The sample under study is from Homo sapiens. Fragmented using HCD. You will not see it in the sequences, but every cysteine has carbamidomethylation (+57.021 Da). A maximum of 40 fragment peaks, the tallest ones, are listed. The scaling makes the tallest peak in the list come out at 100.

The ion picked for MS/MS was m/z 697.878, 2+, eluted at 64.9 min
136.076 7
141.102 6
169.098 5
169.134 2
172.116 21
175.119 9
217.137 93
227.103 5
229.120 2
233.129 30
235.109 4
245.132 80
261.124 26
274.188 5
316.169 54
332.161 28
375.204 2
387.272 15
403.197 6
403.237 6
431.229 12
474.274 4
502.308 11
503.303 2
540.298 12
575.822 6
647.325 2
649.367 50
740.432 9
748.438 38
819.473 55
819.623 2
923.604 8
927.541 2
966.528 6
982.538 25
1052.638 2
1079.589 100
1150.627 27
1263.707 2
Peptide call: MLAPYAVFDIVR - near certain
Chemical formula: C66H103N15O16S
Backbone bonds with an ion: 10 of 11
Taxon: Homo sapiens
Neutral mass: 1393.741 Da
Order not shown by the fragments: F8-D9
Ions assigned: y9+ at 1079.589; a2+ at 217.137; b2+ at 245.132; y7+ at 819.473; b3+ at 316.169; y5+ at 649.367; y6+ at 748.438; internal PY-CO at 233.129; internal APY at 332.161; y10+ at 1150.627; internal PY at 261.124; y8+ at 982.538; y3+ at 387.272; y9++ at 540.298; internal PYAV at 431.229; y1+ at 175.119; imm Y at 136.076; y10++ at 575.822; internal AP-CO at 141.102; internal APYA at 403.197; y2+ at 274.188; internal AP at 169.098; internal YA at 235.109; b6+ at 647.325; y11+ at 1263.707; internal DI at 229.120